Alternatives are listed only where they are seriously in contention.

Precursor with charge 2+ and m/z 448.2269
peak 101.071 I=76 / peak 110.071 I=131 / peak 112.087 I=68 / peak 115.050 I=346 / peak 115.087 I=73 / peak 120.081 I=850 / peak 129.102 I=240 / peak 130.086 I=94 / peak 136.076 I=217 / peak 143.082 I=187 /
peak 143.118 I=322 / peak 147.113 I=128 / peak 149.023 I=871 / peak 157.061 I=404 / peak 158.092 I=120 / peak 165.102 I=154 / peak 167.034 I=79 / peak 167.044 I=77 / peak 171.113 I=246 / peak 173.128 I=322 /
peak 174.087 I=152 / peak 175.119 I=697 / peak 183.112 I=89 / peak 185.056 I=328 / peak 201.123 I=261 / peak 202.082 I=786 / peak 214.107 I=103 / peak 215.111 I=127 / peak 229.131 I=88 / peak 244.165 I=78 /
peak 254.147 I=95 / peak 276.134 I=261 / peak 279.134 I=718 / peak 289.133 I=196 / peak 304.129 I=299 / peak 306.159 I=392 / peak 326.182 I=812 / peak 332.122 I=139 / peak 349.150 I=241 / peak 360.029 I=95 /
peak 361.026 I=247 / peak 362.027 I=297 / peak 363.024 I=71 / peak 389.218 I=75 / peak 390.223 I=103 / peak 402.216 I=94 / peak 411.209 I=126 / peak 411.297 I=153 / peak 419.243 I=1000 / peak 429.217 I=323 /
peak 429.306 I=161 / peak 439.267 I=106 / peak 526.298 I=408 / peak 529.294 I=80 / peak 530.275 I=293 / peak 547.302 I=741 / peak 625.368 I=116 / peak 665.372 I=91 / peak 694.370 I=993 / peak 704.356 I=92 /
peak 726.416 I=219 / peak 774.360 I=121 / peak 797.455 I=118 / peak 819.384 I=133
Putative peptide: SNFQLMR
Chance of being right: 0.99
Other candidates: none in contention
PTMs: none | Precursor mass error: +1.2 ppm | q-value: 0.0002 | Protein: Protein piwi (piwi, Q9VKM1) | Residues: 379-385 | Species: Drosophila melanogaster | Residues the ladder does not order: S1-N2
Fragment ions:
peak 101.071 I=76 = imm Q / peak 110.071 I=131 = ? / peak 112.087 I=68 = imm R-NH3 / peak 115.050 I=346 = ? / peak 115.087 I=73 = ? / peak 120.081 I=850 = imm F / peak 129.102 I=240 = ? / peak 130.086 I=94 = ? / peak 136.076 I=217 = ? / peak 143.082 I=187 = ? /
peak 143.118 I=322 = ? / peak 147.113 I=128 = ? / peak 149.023 I=871 = ? / peak 157.061 I=404 = ? / peak 158.092 I=120 = y1-NH3 / peak 165.102 I=154 = ? / peak 167.034 I=79 = ? / peak 167.044 I=77 = ? / peak 171.113 I=246 = ? / peak 173.128 I=322 = ? /
peak 174.087 I=152 = a2 / peak 175.119 I=697 = y1 / peak 183.112 I=89 = ? / peak 185.056 I=328 = b2-NH3 / peak 201.123 I=261 = ? / peak 202.082 I=786 = b2 / peak 214.107 I=103 = ? / peak 215.111 I=127 = ? / peak 229.131 I=88 = ? / peak 244.165 I=78 = ? /
peak 254.147 I=95 = ? / peak 276.134 I=261 = internal-FQ / peak 279.134 I=718 = ? / peak 289.133 I=196 = y2-NH3 / peak 304.129 I=299 = ? / peak 306.159 I=392 = y2 / peak 326.182 I=812 = ? / peak 332.122 I=139 = b3-NH3 / peak 349.150 I=241 = b3 / peak 360.029 I=95 = ? /
peak 361.026 I=247 = ? / peak 362.027 I=297 = ? / peak 363.024 I=71 = ? / peak 389.218 I=75 = internal-FQL / peak 390.223 I=103 = ? / peak 402.216 I=94 = y3-NH3 / peak 411.209 I=126 = ? / peak 411.297 I=153 = ? / peak 419.243 I=1000 = y3 / peak 429.217 I=323 = ? /
peak 429.306 I=161 = ? / peak 439.267 I=106 = ? / peak 526.298 I=408 = ? / peak 529.294 I=80 = y4-H2O / peak 530.275 I=293 = y4-NH3 / peak 547.302 I=741 = y4 / peak 625.368 I=116 = ? / peak 665.372 I=91 = ? / peak 694.370 I=993 = y5 / peak 704.356 I=92 = ? /
peak 726.416 I=219 = ? / peak 774.360 I=121 = ? / peak 797.455 I=118 = ? / peak 819.384 I=133 = ?

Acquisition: Sample: Drosophila melanogaster. The sample was digested using trypsin. Instrument used: Q Exactive. Fragmentation used: HCD.